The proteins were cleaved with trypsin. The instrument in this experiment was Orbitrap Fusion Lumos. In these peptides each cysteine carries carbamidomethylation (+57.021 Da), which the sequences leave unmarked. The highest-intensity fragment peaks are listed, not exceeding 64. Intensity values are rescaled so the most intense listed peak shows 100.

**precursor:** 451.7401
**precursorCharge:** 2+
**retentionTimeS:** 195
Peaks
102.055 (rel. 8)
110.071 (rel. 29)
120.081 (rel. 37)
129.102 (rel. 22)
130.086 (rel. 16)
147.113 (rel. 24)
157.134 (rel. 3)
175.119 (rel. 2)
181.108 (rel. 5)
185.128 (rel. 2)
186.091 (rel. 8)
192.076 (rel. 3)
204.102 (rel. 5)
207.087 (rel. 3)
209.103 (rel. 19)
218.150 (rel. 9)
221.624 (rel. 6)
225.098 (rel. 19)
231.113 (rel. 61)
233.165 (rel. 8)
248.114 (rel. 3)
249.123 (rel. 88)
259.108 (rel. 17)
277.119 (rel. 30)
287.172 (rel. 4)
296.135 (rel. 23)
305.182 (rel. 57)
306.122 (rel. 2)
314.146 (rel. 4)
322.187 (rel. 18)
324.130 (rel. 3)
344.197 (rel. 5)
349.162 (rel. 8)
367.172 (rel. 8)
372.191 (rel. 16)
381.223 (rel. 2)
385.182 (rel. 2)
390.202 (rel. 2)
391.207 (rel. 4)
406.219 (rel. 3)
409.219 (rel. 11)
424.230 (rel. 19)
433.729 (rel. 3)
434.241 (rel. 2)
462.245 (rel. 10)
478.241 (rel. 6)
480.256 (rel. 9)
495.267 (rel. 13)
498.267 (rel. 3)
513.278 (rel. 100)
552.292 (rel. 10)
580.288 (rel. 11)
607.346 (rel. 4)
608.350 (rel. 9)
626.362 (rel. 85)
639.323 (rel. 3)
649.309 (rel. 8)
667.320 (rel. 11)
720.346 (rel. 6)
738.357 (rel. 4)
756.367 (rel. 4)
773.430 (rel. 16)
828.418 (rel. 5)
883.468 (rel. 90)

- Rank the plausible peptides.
  1. EFLAHSAK: almost certain

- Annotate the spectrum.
  102.06	a1
110.07	H immonium
120.08	F immonium
129.10	y1-H2O
130.09	y1-NH3
147.11	y1
157.13	internal LA-CO
181.11	internal AH-CO
185.13	internal LA
207.09	internal HS-H2O
209.10	internal AH
218.15	y2
221.62	y4(2+)
225.10	internal HS
249.12	a2
259.11	b2-H2O
277.12	b2
287.17	y3-H2O
296.14	internal AHS
305.18	y3
322.19	internal LAH
367.17	internal AHSA
372.19	b3-H2O
390.20	b3
409.22	internal LAHS
424.23	y4-H2O
495.27	y5-H2O
513.28	y5
580.29	b5-H2O
608.35	y6-H2O
626.36	y6
667.32	b6-H2O
738.36	b7-H2O
756.37	b7
773.43	y7

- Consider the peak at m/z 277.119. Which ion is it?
  It is b2 at m/z 277.119: the first 2 residues (EF), charge 1+.

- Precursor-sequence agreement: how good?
  That is an error of -0.1 ppm, since the calculated m/z is 451.7402.

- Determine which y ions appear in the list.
  y1, y2, y3, y4, y5, y6 and y7.